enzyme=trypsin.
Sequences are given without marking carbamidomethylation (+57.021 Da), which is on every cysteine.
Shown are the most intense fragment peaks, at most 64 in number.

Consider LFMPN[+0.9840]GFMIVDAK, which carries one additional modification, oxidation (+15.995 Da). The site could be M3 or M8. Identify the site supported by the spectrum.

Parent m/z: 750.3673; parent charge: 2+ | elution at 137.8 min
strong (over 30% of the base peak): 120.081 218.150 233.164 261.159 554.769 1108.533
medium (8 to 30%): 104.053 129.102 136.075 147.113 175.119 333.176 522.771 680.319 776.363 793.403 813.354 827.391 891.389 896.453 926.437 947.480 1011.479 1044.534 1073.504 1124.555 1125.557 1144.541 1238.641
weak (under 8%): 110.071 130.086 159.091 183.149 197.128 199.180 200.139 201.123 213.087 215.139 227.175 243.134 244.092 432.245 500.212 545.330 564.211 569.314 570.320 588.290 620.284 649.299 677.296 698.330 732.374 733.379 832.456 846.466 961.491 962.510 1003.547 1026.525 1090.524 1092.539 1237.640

site: M8 | peptide: LFMPN[+0.9840]GFM[+15.9949]IVDAK. With the modification on M8 there is a fit to y(10)^2 at 554.769, y(9) at 1011.479 and y(10) at 1108.533; with it on M3 there is not.

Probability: 99%
Annotated peaks: imm M 104.053 | imm F 120.081 | y(1)-H2O 129.102 | y(1)-NH3 130.086 | y(1) 147.113 | y(2)-H2O 200.139 | y(2)-NH3 201.123 | internal PN[+0.9840] 213.087 | y(2) 218.150 | a(2) 233.164 | b(2) 261.159 | y(3) 333.176 | y(4) 432.245 | y(10)-CH4SO^2 522.771 | y(5) 545.330 | y(10)^2 554.769 | internal PN[+0.9840]GFM[+15.9949] 564.211 | y(11)-CH4SO^2 588.290 | y(11)^2 620.284 | internal PN[+0.9840]GFM[+15.9949]I 677.296 | y(8)-CH4SO 832.456 | y(8) 896.453 | y(9)-CH4SO 947.480 | y(9) 1011.479 | y(10)-CH4SO 1044.534 | y(10)-H2O 1090.524 | y(10) 1108.533